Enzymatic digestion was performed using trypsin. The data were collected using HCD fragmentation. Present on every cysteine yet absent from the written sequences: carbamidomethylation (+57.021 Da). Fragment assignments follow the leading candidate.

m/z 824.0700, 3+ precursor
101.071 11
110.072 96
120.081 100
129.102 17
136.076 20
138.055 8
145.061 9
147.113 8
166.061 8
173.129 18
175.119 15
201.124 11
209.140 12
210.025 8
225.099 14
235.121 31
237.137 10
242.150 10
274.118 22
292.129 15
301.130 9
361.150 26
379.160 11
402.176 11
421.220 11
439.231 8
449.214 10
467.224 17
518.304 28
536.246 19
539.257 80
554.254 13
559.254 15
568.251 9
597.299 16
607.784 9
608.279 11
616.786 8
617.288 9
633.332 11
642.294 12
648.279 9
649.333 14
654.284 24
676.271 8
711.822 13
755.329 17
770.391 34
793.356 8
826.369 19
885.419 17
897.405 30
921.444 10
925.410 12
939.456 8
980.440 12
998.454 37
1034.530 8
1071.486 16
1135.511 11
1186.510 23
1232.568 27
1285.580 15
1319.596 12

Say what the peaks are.
175.119 y_1 +R, 539.257 y_5, 654.284 y_6 +N[Deamidated], 755.329 y_7 +T, 826.369 y_8 +A, 897.405 y_9 +A, 998.454 y_10 +T, 1135.511 y_11 +H, 1232.568 y_12 +P, 616.786 y_12^2+, 1319.596 y_13 +S, 467.224 b_4, 554.254 b_5 +S, 939.456 b_9, 980.440 y_10-H2O, 559.254 y_11-H2O^2+, 607.784 y_12-H2O^2+, 608.279 y_12-NH3^2+, 536.246 b_5-H2O, 649.333 b_6-H2O, 921.444 b_9-H2O, 1034.530 b_10-H2O, 439.231 a_4, 145.061 internal GS, 173.129 internal SI-CO, 201.124 internal SI, 225.099 internal HS, 235.121 internal PH, 242.150 internal IQ, 421.220 internal VSPH, 101.071 imm. Q, 110.072 imm. H, 136.076 imm. Y, 617.288 y_12^2+ isotope

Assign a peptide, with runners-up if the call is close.
#1 ESIHSIQGSIVSPHTAATN[Deamidated]GGYSR (prob. 99%)

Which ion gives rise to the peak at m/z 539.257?
The annotation at m/z 539.257 is y_5, which stands for the last 5 residues (GGYSR), charge 1+.